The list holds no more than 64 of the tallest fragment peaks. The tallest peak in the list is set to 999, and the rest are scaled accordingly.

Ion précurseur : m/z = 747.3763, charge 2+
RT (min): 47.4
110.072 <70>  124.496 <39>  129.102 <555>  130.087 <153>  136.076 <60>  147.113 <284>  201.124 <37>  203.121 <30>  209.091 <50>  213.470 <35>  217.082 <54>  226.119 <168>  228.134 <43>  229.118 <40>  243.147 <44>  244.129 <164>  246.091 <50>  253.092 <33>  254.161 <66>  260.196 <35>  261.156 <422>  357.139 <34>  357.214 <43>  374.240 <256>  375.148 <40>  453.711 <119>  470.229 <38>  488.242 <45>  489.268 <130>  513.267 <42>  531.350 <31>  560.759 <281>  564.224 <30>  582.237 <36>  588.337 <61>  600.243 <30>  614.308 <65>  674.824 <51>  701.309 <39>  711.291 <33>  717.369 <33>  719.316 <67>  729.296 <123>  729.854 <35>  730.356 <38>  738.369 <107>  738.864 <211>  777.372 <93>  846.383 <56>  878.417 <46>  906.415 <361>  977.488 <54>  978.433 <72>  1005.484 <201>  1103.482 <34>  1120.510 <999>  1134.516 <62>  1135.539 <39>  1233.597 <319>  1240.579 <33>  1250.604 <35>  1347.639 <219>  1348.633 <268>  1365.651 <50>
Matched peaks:
- y1-H2O+, 129.102
- y1-NH3+, 130.087
- immonium Y, 136.076
- y1+, 147.113
- internal-EV-CO, 201.124
- internal-LN, 228.134
- internal-EV, 229.118
- y2-H2O+, 243.147
- y2-NH3+, 244.129
- b2+, 254.161
- y2+, 261.156
- y3+, 374.240
- b7++, 453.711
- y4+, 489.268
- b9++, 560.759
- y5+, 588.337
- b5+, 614.308
- precursor-H2O++, 738.369
- precursor-NH3++, 738.864
- b6+, 777.372
- a7+, 878.417
- b7+, 906.415
- a8+, 977.488
- b8+, 1005.484
- b9-NH3+, 1103.482
- b9+, 1120.510
- b10+, 1233.597
- y10+, 1240.579
- b11+, 1347.639
- b11+ iso1, 1348.633
Candidate: PRMQTYEVDLNK
Probability correct: 99%
Modifications: none
Calculated mass: 1492.7344 Da
Intensity explained: 77%
Protein: Succinate dehydrogenase [ubiquinone] iron-sulfur subunit, mitochondrial (Sdhb, Q9CQA3)
Position in protein: 58-69
Precursor neutral mass: 1492.738 Da
Order taken from the database: P1-R2, M3-T5

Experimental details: The specimen is from Mus musculus. The sample: strain: C57BL/10J; extract: SDS lysate, MED FASP LysC and trypsin digest. For digestion, trypsin was used. The instrument in this experiment was Q Exactive HF; ions were fragmented by HCD.